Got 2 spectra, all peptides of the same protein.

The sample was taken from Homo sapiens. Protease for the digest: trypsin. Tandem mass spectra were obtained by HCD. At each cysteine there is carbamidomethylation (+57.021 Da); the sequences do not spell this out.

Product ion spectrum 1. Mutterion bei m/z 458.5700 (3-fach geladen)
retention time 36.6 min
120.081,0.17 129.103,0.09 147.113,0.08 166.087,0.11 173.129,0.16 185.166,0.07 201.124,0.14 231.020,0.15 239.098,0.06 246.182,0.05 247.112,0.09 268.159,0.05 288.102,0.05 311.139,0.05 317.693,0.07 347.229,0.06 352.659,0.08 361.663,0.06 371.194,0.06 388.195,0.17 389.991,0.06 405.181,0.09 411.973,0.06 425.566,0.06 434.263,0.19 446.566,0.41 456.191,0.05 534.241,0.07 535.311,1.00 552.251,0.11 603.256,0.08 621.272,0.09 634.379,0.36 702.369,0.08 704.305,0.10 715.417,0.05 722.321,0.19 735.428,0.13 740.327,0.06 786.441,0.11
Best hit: VM[+15.9949]GTFSTVTSTVK
Match confidence: 90%
Peak identities: 147.113 is y1 | 246.182 is y2 | 347.229 is y3 | 434.263 is y4 | 535.311 is y5 | 268.159 is y5^2+ | 634.379 is y6 | 317.693 is y6^2+ | 735.428 is y7 | 247.112 is b2 | 405.181 is b4 | 552.251 is b5 | 740.327 is b7 | 129.103 is y1-H2O | 534.241 is b5-H2O | 621.272 is b6-H2O | 722.321 is b7-H2O | 173.129 is int TV-CO | 201.124 is int TV | 120.081 is Imm-F

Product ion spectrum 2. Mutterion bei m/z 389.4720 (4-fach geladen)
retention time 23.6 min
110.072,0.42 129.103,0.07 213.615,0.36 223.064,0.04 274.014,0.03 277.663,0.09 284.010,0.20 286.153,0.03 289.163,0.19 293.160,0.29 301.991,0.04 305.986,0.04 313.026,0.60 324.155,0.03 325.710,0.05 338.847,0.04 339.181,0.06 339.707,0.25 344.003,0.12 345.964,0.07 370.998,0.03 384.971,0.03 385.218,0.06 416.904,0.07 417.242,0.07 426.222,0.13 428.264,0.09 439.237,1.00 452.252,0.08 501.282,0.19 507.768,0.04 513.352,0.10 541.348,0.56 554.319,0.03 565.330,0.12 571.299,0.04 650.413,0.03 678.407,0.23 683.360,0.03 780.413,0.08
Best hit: RLSALHPPEKHGGR
Match confidence: 99%
Peak identities: 289.163 is y3 | 426.222 is y4 | 213.615 is y4^2+ | 554.319 is y5 | 277.663 is y5^2+ | 683.360 is y6 | 780.413 is y7 | 439.237 is y8^2+ | 293.160 is y8^3+ | 507.768 is y9^2+ | 338.847 is y9^3+ | 428.264 is b4 | 541.348 is b5 | 678.407 is b6 | 339.707 is b6^2+ | 501.282 is b9^2+ | 565.330 is b10^2+ | 513.352 is a5 | 650.413 is a6 | 384.971 is precursor-H2O^4+ | 385.218 is precursor-NH3^4+ | 324.155 is int PPE | 452.252 is int PPEK | 110.072 is Imm-H

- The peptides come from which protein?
  Signal recognition particle receptor subunit alpha (SRPRA, P08240).

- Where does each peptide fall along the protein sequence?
  VMGTFSTVTSTVK (374-386), RLSALHPPEKHGGR (471-484).

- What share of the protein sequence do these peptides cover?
  Coverage: 27 of 638 residues, 4%.